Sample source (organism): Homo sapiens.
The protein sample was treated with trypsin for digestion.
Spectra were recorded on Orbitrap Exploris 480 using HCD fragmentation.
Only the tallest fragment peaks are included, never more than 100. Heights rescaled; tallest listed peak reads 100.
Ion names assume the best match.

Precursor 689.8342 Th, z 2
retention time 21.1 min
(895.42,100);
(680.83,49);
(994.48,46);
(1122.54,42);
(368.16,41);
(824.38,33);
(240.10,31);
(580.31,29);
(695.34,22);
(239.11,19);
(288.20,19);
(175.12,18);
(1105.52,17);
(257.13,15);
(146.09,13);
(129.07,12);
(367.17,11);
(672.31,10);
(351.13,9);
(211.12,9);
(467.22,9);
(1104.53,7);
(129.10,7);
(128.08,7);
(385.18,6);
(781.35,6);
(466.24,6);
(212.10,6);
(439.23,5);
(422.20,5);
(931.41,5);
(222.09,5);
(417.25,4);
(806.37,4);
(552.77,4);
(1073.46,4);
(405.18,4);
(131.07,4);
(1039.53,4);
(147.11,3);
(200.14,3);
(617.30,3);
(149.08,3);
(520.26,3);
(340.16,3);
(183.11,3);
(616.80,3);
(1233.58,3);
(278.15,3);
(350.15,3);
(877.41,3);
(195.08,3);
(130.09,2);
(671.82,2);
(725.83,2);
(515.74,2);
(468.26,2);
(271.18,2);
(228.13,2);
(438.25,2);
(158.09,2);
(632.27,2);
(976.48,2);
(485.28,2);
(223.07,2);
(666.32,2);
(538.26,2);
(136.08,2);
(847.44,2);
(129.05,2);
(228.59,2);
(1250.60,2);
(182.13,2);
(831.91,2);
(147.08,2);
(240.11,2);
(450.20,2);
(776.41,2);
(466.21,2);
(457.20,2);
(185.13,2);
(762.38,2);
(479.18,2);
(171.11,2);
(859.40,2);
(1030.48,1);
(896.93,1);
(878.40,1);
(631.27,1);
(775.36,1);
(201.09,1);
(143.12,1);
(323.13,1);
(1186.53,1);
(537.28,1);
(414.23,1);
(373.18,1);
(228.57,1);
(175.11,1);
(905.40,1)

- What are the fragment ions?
  895.42 = y7; 680.83 = parent-H2O++; 994.48 = y8; 1122.54 = y9; 368.16 = b3-NH3; 824.38 = y6; 240.10 = b2-NH3; 580.31 = y4; 695.34 = y5; 239.11 = b2-H2O; 288.20 = y2; 175.12 = y1; 1105.52 = y9-NH3; 257.13 = b2; 367.17 = b3-H2O; 467.22 = b4-NH3; 1104.53 = y9-H2O; 385.18 = b3; 781.35 = b7-H2O; 466.24 = b4-H2O; 417.25 = y3; 806.37 = y6-H2O; 552.77 = y9-H2O++; 1073.46 = b9-H2O; 200.14 = int. QV-CO; 617.30 = y10-H2O++ isotope; 616.80 = y10-H2O++; 1233.58 = y10-NH3; 877.41 = y7-H2O; 271.18 = y2-NH3; 228.13 = int. QV; 158.09 = y1-NH3; 976.48 = y8-H2O; 666.32 = b6-H2O; 538.26 = b5-NH3; 136.08 = Y immonium; 1250.60 = y10; 479.18 = int. AEDY; 171.11 = int. VA; 878.40 = y7-NH3; 201.09 = int. AE; 143.12 = int. VA-CO; 1186.53 = b10-H2O; 537.28 = b5-H2O

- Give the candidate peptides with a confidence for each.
  QQQVAEDYELR [confident]

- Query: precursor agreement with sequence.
  Theoretical m/z 689.8335; mass error +1.0 ppm.

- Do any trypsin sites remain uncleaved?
  There are none.

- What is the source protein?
  Centrobin (CNTROB, Q8N137), residues 514 to 524.

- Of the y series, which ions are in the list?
  y1, y2, y3, y4, y5, y6, y7, y8, y9 and y10.